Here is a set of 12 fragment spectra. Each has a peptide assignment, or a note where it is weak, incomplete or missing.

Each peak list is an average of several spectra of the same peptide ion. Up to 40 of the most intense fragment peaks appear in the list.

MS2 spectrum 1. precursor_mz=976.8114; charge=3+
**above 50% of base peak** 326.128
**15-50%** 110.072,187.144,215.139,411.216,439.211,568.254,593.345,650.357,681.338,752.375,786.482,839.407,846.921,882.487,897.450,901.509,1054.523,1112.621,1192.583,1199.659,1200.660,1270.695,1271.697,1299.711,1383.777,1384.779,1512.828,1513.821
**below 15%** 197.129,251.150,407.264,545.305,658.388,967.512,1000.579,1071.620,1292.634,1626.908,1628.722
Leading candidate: ITESEFLWQHN[+0.9840]QDPMAVDKLAEGIR [85%]
Order not fixed by the main ion series: I1-T2, E3-D13, P14-M15, A21-R25
Annotated peaks:
immonium H	110.072
a2	187.144
b2-H2O	197.129
b2	215.139
y5	545.305
y12²⁺	650.357
y6	658.388
y7	786.482
y8	901.509
y9	1000.579
y10	1071.620
y12	1299.711

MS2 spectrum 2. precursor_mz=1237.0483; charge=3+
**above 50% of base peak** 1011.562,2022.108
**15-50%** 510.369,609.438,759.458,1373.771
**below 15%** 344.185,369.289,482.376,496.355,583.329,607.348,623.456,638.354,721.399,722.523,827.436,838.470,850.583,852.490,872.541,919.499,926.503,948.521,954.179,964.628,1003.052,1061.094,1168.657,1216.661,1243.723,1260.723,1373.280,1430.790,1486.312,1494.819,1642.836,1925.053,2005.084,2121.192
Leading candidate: ILIGLLVQNPELATLVPPLENLDENKLPGLGLFR [90%]
Order not fixed by the main ion series: I1-L5, P10-L15, P18-D23, E24-K26, P28-R34
Annotated peaks:
a5	482.376
b5	510.369
b6	623.456
b7	722.523
y7	759.458
b8	850.583
y8	872.541
b9	964.628
y18-NH3²⁺	1003.052
y18²⁺	1011.562
y19²⁺	1061.094
y11	1243.723
y25²⁺	1373.280
y25²⁺+i	1373.771
y17	1925.053
y18-NH3	2005.084
y18	2022.108
y19	2121.192

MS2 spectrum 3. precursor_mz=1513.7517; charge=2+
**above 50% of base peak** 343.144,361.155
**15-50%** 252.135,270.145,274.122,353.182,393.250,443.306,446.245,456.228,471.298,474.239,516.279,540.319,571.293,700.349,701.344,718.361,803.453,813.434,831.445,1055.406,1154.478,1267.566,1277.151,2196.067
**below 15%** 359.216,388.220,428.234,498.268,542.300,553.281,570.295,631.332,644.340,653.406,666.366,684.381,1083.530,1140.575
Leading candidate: IC[+57.0215]SLPLFPDMTTADADHVITALQQLAGQ [90%]
Order not fixed by the main ion series: I1-C2, P8-L22, L25-Q28
Annotated peaks:
b2	274.122
b3-H2O	343.144
b3	361.155
y4	388.220
a4	446.245
b4-H2O	456.228
internal LPLF	471.298
b4	474.239
y5	516.279
b5-H2O	553.281
internal PLFPD	570.295
b5	571.293
y6	644.340
b6-H2O	666.366
b6	684.381
internal PLFPDM	701.344
a7	803.453
b7-H2O	813.434
b7	831.445
y21	2196.067

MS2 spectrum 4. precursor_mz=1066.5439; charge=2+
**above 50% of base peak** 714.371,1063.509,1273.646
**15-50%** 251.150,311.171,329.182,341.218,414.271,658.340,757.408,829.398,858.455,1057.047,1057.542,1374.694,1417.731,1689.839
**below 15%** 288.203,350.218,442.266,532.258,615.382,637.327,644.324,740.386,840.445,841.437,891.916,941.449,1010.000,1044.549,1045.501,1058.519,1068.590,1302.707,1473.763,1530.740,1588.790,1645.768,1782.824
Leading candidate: ITN[+0.9840]ITDVTPIPHN[+0.9840]GC[+57.0215]RPPK [99%]
Order not fixed by the main ion series: T2-I4, P9-I10, P11-H12, G14-R16, P17-K19
Annotated peaks:
y3	341.218
y9²⁺	532.258
y11²⁺	637.327
y6	714.371
b7-H2O	740.386
y7	829.398
b8-H2O	841.437
y18²⁺	1010.000
precursor-H2O²⁺	1057.542
y9	1063.509
y11	1273.646
y12	1374.694
y13	1473.763
y14	1588.790
y15	1689.839

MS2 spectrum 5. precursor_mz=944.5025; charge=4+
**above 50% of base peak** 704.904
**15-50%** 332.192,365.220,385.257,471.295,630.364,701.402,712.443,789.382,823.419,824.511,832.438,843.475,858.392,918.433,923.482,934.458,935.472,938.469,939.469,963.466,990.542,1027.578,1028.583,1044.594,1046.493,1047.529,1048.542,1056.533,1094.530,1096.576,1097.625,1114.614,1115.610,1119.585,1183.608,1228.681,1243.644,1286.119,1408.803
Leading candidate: IVRNELVAAMGEEN[+0.9840]QTLNLAAQPPAVVLMAGLQGAGK [65%]; IVRNELVAAMGEENQTLN[+0.9840]LAAQPPAVVLMAGLQGAGK [20%]
Same sequence; the site is what is uncertain.
Annotated peaks (first sequence):
y4	332.192
internal PPAV	365.220
y7	630.364
y8	701.402
y15²⁺	704.904
b7	824.511
y9	832.438
b17²⁺	935.472
y11-NH3	1027.578
y11-NH3+i	1028.583
y11	1044.594
b10	1097.625
y23-H2O²⁺	1115.610
y15	1408.803

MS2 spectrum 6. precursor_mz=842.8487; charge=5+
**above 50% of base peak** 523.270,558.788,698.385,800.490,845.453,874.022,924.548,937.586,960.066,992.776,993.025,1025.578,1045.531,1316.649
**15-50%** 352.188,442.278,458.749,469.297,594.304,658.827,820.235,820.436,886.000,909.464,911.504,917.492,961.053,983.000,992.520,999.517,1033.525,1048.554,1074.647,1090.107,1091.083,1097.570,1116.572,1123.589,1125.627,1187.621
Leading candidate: IKGDLVSKPYIDITLN[+0.9840]LMKTFGVEIEN[+0.9840]QHYQQFVVK [60%]
Annotated peaks:
y35⁵⁺	820.235
b15-NH3²⁺	820.436
y7	911.504
y25³⁺	999.517
y8	1048.554
b21-H2O²⁺	1187.621

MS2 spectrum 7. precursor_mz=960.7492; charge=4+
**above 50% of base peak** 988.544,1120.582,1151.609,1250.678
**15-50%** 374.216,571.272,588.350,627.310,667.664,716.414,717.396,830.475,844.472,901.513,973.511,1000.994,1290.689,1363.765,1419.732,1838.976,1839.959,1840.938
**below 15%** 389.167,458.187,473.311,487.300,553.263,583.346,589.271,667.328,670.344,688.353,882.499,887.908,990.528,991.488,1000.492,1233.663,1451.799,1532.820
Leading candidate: INC[+57.0215]NLQRLDGPVTGN[+0.9840]GKIINELEGIFEGAGWNVIK [55%]; IN[+0.9840]C[+57.0215]NLQRLDGPVTGNGKIINELEGIFEGAGWNVIK [20%]; INC[+57.0215]NLQRLDGPVTGNGKIIN[+0.9840]ELEGIFEGAGWNVIK [5%]; INC[+57.0215]N[+0.9840]LQRLDGPVTGNGKIINELEGIFEGAGWNVIK [5%]
Same sequence; the site is what is uncertain.
Annotated peaks (first sequence):
y4	473.311
y6	716.414
y8	844.472
y9	973.511
y10	1120.582
y21²⁺	1151.609
y11	1233.663
y12	1290.689
y13	1419.732
y14	1532.820

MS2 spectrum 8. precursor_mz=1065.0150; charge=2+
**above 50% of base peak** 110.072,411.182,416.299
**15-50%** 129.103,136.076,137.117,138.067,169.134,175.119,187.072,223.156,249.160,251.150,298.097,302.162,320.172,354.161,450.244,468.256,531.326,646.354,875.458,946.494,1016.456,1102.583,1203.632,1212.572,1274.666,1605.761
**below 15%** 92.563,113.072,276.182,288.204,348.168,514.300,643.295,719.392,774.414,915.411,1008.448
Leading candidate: IC[+57.0215]HLNNCATGVATQDDKLR [99%]
Order not fixed by the main ion series: I1-H3, N5-C7, G10-V11
Annotated peaks:
immonium H	110.072
y1	175.119
internal HL-CO	223.156
internal HL	251.150
y2	288.204
internal C[+57.0215]H	298.097
b3	411.182
y3	416.299
y4-NH3	514.300
y4	531.326
y5	646.354
y6	774.414
y7	875.458
y8	946.494
y10	1102.583
y11	1203.632
y12	1274.666
y15	1605.761

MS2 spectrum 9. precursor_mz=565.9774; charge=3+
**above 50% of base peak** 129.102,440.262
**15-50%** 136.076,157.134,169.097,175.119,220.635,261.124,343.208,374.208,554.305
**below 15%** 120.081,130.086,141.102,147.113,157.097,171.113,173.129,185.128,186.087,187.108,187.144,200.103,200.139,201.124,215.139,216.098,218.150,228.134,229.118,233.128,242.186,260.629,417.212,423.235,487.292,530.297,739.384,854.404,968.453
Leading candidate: IKPYLLNN[+0.9840]GQNPPAR [95%]
Order not fixed by the main ion series: I1-K2, P3-L6, G9-Q10, P13-A14
Annotated peaks:
immonium Y	136.076
y1	175.119
y4²⁺	220.635
b2	242.186
y3	343.208
internal PYL	374.208
y4-NH3	423.235
y4	440.262
internal PYLL	487.292
y5	554.305
y7	739.384
y8	854.404
y9	968.453

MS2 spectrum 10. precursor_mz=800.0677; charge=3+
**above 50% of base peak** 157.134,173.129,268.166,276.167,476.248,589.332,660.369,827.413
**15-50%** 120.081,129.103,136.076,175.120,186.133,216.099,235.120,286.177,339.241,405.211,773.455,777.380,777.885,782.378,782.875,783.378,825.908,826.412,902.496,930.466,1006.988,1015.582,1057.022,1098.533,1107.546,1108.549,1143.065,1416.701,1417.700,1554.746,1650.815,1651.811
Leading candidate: IATVTNFPHGN[+0.9840]DDIEIALAETR [60%]; IATVTN[+0.9840]FPHGNDDIEIALAETR [35%]
Same sequence; the site is what is uncertain.
Annotated peaks (first sequence):
immonium F	120.081
a2	157.134
y1	175.120
internal TN	216.099
internal PH	235.120
b3-H2O	268.166
y2	276.167
b3	286.177
y3	405.211
y4	476.248
y5	589.332
y6	660.369
y7	773.455
y14²⁺	777.885
y15²⁺	826.412
y8	902.496
y9	1015.582
y19²⁺	1057.022
y20-H2O²⁺	1098.533
y20²⁺	1107.546
y21²⁺	1143.065
y13	1417.700
y14	1554.746
y15	1651.811

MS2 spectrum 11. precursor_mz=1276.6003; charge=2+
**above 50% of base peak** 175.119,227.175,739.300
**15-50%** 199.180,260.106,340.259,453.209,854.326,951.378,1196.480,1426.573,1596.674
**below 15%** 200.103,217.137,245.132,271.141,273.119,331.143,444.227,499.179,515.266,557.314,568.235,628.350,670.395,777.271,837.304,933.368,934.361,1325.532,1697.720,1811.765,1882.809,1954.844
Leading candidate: IILMQAANTGLTEGSTPN[+0.9840]GNDYDR [95%]
Order not fixed by the main ion series: M4-A6, G10-L11, G14-T16, G19-N20, Y22-D23
Annotated peaks:
y1	175.119
a2	199.180
internal QA	200.103
internal LM-CO	217.137
b2	227.175
internal LM	245.132
internal MQ	260.106
internal QAA	271.141
y2-NH3	273.119
internal MQA	331.143
b3	340.259
internal LMQA	444.227
y3	453.209
internal PN[+0.9840]GND	499.179
y4	568.235
b6	670.395
y6	739.300
y7-NH3	837.304
y7	854.326
y8-H2O	933.368
y8-NH3	934.361
y8	951.378
y11	1196.480
y12	1325.532
y13	1426.573
y15	1596.674
y16	1697.720
y17	1811.765
y18	1882.809

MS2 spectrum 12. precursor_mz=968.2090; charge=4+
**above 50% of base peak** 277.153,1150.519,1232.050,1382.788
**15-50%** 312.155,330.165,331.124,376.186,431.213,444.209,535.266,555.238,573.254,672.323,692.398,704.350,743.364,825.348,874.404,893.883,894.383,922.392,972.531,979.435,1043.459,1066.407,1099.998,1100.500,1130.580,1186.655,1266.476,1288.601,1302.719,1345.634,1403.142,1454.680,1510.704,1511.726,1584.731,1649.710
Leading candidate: ITDTSSVFNTDLLYTIELGHGLNVAEC[+57.0215]M[+15.9949]AHSAM[+15.9949]AR [90%]
Order not fixed by the main ion series: I1-D3, S5-V7, F8-L12, E17-L18, G21-V24, A25-E26, C27-R35
Annotated peaks:
internal LY	277.153
b3-H2O	312.155
b3	330.165
internal NTD	331.124
b4	431.213
internal NTDL	444.209
b7	704.350
y15²⁺	825.348
y16²⁺	893.883
y16²⁺+i	894.383
y17²⁺	922.392
y19²⁺	1043.459
y9	1066.407
y20²⁺	1099.998
y20²⁺+i	1100.500
y21²⁺	1150.519
y22²⁺	1232.050
y11	1266.476
y23²⁺	1288.601
y15	1649.710

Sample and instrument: Taxonomy: Escherichia coli. The fragments were produced by HCD.